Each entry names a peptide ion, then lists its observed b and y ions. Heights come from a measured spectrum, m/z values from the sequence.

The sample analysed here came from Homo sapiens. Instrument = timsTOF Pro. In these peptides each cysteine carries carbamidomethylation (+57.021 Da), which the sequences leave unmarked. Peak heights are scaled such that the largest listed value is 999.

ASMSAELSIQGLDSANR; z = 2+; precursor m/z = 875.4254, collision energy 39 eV
289.162 <970> = y2 / 447.231 <643> = y4 / 562.258 <989> = y5 / 577.229 <490> = b6 /
690.313 <739> = b7 / 732.363 <596> = y7 / 777.345 <432> = b8 / 860.422 <999> = y8 /
890.429 <538> = b9 / 1060.538 <403> = y10 / 1075.509 <567> = b11 / 1173.622 <86> = y11

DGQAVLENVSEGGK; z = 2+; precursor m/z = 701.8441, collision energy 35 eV
301.114 <505> = b3 / 372.151 <537> = b4 / 390.198 <435> = y4 / 477.230 <564> = y5 /
576.299 <247> = y6 / 690.342 <317> = y7 / 819.384 <999> = y8 / 827.389 <489> = b8 /
932.468 <252> = y9 / 1013.490 <102> = b10 / 1031.537 <430> = y10 / 1102.574 <526> = y11

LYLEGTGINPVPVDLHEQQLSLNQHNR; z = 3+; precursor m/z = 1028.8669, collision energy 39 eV
519.281 <347> = b4 / 554.279 <542> = y4 / 668.322 <737> = y5 / 677.350 <999> = b6 /
734.372 <567> = b7 / 752.374 <618> = y12 2+ / 847.456 <643> = b8 / 961.499 <686> = b9 /
964.490 <914> = y16 2+ / 1062.551 <754> = y18 2+ / 1119.572 <762> = y19 2+ / 1157.620 <372> = b11 /
1204.625 <889> = y21 2+ / 1255.149 <728> = y22 2+ / 1283.660 <559> = y23 2+ / 1468.768 <457> = b14

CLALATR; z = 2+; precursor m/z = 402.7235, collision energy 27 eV
274.122 <553> = b2 / 345.159 <259> = b3 / 347.204 <366> = y3 / 460.288 <500> = y4 /
529.280 <275> = b5 / 531.325 <999> = y5 / 644.409 <439> = y6

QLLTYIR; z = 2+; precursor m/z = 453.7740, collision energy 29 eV
288.203 <518> = y2 / 451.266 <806> = y3 / 552.314 <770> = y4 / 665.398 <999> = y5 /
778.482 <306> = y6

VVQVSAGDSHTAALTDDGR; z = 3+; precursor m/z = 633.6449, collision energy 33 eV
232.140 <999> = y2 / 327.203 <450> = b3 / 462.194 <216> = y4 / 528.757 <615> = y10 2+ /
563.242 <227> = y5 / 572.273 <33> = y11 2+ / 629.787 <439> = y12 2+ / 658.297 <315> = y13 2+ /
676.326 <417> = y6 / 693.816 <391> = y14 2+ / 737.332 <578> = y15 2+ / 747.363 <413> = y7 /
756.389 <161> = b8 / 786.866 <443> = y16 2+ / 818.400 <402> = y8 / 850.895 <380> = y17 2+ /
919.448 <326> = y9 / 1056.507 <198> = y10 / 1081.527 <216> = b11 / 1143.539 <285> = y11 /
1315.587 <238> = y13 / 1473.656 <187> = y15

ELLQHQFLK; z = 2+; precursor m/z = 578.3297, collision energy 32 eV
260.197 <485> = y2 / 407.265 <44> = y3 / 535.324 <296> = y4 / 621.336 <296> = b5 /
672.383 <407> = y5 / 749.394 <364> = b6 / 800.441 <999> = y6 / 896.462 <470> = b7 /
913.525 <805> = y7